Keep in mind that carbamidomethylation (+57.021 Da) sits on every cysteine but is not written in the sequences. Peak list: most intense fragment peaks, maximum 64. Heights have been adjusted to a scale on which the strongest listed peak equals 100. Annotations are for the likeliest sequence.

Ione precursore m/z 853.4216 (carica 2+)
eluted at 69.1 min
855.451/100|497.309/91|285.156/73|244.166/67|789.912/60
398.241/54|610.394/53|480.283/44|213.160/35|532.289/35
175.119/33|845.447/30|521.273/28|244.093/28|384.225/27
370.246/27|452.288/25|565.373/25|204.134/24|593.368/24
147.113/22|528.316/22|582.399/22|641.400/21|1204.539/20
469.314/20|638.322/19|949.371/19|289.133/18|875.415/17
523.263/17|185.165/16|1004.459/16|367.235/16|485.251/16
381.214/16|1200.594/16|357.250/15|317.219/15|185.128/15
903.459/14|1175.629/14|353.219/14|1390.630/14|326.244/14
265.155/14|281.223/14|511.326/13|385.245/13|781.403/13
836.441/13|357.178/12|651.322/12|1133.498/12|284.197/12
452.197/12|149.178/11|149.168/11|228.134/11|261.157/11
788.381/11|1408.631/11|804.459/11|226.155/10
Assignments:
* 175.119 = y1 +R
* 523.263 = y4 +GQY
* 651.322 = y5 +Q
* 788.381 = y6 +H
* 875.415 = y7 +S
* 1004.459 = y8 +E
* 1133.498 = y9 +E
* 1204.539 = y10 +A
* 1408.631 = y12 +GF
* 185.128 = b2 +LA
* 1390.630 = y12-H2O
Potential peptides:
1. LALGFAEESHQGQYR - 90%
PTMs: none; Calculated monoisotopic mass: 1704.8220 Da; Precursor error: +3.9 ppm; Matched intensity: 12%; Backbone bonds with an ion: 10 of 14; From protein: RelA/SpoT family protein (relA, D5RBD6); Organism: Fusobacterium nucleatum; Observed mass: 1704.829 Da; Stretches of unproven order: L1-A2, G4-F5, G12-Y14

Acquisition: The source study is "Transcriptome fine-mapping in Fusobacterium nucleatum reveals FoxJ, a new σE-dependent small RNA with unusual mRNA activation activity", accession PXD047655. The sample is from Fusobacterium nucleatum subsp. nucleatum ATCC 23726. The sample: strain: ATCC 23726; material: cells; genome: NZ_CP028109.1. Proteins were digested with trypsin. Measured on Orbitrap Fusion (HCD).